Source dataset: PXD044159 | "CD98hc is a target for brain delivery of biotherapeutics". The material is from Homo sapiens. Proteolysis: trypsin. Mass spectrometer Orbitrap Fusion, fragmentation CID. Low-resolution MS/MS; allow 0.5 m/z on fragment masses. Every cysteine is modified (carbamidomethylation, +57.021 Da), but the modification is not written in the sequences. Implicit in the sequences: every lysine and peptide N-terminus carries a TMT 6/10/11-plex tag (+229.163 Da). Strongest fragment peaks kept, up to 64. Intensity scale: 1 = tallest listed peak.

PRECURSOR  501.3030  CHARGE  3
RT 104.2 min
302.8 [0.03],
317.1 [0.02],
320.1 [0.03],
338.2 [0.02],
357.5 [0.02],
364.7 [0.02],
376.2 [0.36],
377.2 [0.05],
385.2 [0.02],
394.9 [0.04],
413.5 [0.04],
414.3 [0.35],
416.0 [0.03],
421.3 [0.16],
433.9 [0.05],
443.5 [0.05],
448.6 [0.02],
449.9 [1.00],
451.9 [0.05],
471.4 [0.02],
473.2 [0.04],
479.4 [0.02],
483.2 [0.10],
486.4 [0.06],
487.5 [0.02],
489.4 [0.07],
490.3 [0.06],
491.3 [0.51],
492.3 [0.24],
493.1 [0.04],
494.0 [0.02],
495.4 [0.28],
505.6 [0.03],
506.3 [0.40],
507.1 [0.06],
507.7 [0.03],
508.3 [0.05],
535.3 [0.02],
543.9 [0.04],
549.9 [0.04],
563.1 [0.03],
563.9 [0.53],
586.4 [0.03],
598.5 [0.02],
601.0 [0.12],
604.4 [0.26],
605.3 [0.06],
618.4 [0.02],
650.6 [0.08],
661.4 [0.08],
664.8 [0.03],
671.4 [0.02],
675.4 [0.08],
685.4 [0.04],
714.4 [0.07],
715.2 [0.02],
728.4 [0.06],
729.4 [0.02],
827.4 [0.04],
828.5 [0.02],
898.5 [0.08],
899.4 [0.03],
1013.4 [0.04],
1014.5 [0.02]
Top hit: QALEGLGDLK - 0.75; alternatively HM(+15.99)SLLADLK - 0.15
Another sequence also explains some of the peaks.
Measured neutral mass: 1500.887 Da
Assigned peaks (best match):
- 376.2: y1
- 489.4: y2
- 604.4: y3
- 661.4: y4
- 671.4: b4
- 728.4: b5
- 421.3: b6(2+)
- 898.5: b7
- 449.9: b7(2+)
- 1013.4: b8
- 563.9: b9(2+)
- 586.4: y3-H2O
- 495.4: precursor-H2O(3+)
- 377.2: y1 iso1
- 605.3: y3 iso1
- 729.4: b5 iso1
- 899.4: b7 iso1
- 1014.5: b8 iso1